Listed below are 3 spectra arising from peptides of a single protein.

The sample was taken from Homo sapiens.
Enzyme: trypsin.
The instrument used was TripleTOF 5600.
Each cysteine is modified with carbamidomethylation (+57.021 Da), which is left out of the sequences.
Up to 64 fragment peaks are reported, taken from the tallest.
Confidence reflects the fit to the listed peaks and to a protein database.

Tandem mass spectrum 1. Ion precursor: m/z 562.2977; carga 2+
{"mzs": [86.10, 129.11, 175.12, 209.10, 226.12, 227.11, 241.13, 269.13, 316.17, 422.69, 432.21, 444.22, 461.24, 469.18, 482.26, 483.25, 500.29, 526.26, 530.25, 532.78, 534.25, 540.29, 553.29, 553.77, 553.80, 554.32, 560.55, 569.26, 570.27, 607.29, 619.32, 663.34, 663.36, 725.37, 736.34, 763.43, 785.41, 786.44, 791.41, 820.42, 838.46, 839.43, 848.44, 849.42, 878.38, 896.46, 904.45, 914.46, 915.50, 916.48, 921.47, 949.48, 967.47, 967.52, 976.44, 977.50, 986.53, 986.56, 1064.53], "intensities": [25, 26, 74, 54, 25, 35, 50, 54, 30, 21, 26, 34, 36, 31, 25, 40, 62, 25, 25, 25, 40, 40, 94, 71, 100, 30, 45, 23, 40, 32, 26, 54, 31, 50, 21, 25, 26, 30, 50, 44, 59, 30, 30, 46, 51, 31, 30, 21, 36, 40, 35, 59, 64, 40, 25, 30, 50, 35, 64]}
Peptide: REITYQGTR, almost certain, 99%
Ion assignments: 175.12 (y1); 725.37 (y6); 838.46 (y7); 967.47 (y8); 500.29 (b4); 663.34 (b5); 791.41 (b6); 848.44 (b7); 949.48 (b8); 444.22 (y4-NH3); 607.29 (y5-NH3); 820.42 (y7-H2O); 269.13 (b2-NH3); 482.26 (b4-H2O); 483.25 (b4-NH3); 553.29 (parent-H2O++); 553.80 (parent-NH3++); 86.10 (immonium L/I)

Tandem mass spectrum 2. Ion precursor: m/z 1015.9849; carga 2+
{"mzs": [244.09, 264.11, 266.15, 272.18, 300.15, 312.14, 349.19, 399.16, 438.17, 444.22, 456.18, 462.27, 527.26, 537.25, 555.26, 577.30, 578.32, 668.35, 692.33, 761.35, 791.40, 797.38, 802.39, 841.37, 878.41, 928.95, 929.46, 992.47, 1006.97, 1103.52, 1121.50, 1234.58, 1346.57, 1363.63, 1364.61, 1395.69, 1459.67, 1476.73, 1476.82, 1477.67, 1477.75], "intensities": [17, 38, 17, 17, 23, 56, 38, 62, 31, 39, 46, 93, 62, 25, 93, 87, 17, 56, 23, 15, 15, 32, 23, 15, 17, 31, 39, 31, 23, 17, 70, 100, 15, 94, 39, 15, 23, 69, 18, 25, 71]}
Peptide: SSHSGVLEIENSVDDLSSR, almost certain, 99%
Ion assignments: 349.19 (y3); 462.27 (y4); 577.30 (y5); 692.33 (y6); 791.40 (y7); 878.41 (y8); 992.47 (y9); 1121.50 (y10); 1234.58 (y11); 1363.63 (y12); 1476.73 (y13); 312.14 (b3); 399.16 (b4); 456.18 (b5); 555.26 (b6); 668.35 (b7); 797.38 (b8); 928.95 (b18++); 1103.52 (y10-H2O); 1459.67 (y13-NH3); 438.17 (b5-H2O); 537.25 (b6-H2O); 527.26 (a6); 1006.97 (parent-H2O++); 929.46 (b18++ 13C)

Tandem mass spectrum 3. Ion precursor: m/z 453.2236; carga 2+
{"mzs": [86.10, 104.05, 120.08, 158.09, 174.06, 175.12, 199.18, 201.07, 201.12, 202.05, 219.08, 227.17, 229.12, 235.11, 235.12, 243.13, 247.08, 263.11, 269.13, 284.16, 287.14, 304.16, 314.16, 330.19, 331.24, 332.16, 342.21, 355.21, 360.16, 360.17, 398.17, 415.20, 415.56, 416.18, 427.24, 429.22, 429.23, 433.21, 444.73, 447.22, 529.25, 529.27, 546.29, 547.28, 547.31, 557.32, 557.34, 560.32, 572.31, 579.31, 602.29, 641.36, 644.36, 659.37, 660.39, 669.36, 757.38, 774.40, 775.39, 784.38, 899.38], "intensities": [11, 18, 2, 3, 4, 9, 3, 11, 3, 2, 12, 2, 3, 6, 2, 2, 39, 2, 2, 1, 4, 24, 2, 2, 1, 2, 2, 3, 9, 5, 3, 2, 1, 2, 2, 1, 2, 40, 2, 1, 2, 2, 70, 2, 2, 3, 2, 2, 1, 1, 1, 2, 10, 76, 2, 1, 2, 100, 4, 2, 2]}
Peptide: MDILEER, almost certain, 99%
Ion assignments: 175.12 (y1); 304.16 (y2); 433.21 (y3); 546.29 (y4); 659.37 (y5); 330.19 (y5++); 774.40 (y6); 247.08 (b2); 360.16 (b3); 602.29 (b5); 158.09 (y1-NH3); 287.14 (y2-NH3); 415.20 (y3-H2O); 416.18 (y3-NH3); 529.27 (y4-NH3); 641.36 (y5-H2O); 757.38 (y6-NH3); 219.08 (a2); 201.12 (int. DI-CO); 229.12 (int. DI); 86.10 (immonium L/I); 104.05 (immonium M)

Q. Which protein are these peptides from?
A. LINE-1 type transposase domain-containing protein 1 (L1TD1, Q5T7N2).

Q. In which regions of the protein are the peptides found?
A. SSHSGVLEIENSVDDLSSR (637-655), MDILEER (656-662), REITYQGTR (781-789).

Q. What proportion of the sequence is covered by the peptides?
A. The peptides include 35 of the 865 residues of the protein (4%).